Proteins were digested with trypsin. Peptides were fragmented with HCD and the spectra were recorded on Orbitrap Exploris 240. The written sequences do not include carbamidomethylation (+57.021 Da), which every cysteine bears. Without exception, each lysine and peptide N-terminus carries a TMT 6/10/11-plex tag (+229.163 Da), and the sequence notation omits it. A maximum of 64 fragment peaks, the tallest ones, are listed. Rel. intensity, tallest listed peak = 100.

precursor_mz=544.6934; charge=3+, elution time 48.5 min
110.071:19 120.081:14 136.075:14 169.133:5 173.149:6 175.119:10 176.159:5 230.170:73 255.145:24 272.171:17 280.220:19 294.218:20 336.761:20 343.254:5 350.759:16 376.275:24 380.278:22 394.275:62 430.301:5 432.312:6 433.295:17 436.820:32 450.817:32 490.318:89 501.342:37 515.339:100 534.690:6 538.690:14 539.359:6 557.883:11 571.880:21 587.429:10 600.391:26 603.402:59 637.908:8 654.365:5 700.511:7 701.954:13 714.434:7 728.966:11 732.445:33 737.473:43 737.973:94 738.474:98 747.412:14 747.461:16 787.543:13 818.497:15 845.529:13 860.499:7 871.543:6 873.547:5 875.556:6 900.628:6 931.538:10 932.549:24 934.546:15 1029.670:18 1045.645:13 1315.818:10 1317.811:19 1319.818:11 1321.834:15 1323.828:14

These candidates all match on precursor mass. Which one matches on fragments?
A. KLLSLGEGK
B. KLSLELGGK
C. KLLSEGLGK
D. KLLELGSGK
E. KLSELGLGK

B

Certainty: secure
Fragment matches: 376.275 [y1]; 433.295 [y2]; 490.318 [y3]; 603.402 [y4]; 732.445 [y5]; 845.529 [y6]; 1045.645 [y8]; 587.429 [b1]; 294.218 [b1 2+]; 700.511 [b2]; 350.759 [b2 2+]; 787.543 [b3]; 394.275 [b3 2+]; 900.628 [b4]; 450.817 [b4 2+]; 1029.670 [b5]; 515.339 [b5 2+]; 571.880 [b6 2+]; 600.391 [b7 2+]; 714.434 [y5-H2O]; 538.690 [precursor-H2O 3+]; 230.170 [whole tag]